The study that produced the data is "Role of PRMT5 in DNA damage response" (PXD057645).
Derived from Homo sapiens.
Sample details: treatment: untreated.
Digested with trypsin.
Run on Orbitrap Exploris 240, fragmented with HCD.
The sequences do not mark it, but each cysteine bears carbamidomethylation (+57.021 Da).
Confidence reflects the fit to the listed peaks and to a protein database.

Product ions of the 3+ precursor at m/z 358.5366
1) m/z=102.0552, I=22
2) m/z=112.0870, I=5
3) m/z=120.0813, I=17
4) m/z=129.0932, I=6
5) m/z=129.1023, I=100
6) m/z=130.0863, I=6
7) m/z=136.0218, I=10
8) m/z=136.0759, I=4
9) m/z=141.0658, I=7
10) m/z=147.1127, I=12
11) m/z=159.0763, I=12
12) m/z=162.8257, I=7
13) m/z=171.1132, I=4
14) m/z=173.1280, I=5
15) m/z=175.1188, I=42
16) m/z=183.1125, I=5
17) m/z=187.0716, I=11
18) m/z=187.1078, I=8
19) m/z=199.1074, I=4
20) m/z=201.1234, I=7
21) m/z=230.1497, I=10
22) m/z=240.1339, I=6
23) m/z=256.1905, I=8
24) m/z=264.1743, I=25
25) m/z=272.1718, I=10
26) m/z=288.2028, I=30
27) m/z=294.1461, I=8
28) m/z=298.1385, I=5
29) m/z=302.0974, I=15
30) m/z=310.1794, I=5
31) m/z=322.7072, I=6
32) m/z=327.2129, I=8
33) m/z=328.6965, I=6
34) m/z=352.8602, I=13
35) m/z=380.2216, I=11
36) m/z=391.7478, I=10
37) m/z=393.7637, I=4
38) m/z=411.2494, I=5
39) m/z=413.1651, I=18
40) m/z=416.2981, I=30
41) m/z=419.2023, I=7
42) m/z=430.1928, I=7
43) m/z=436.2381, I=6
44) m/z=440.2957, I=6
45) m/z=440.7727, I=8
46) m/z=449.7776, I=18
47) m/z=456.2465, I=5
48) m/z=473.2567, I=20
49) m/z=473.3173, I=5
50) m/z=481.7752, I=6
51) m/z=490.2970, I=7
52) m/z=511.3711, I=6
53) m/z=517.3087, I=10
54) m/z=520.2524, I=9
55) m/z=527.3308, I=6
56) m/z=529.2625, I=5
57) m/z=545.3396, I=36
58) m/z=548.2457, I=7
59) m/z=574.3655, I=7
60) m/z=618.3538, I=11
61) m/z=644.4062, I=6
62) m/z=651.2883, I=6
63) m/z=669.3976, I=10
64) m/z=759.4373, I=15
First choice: unidentified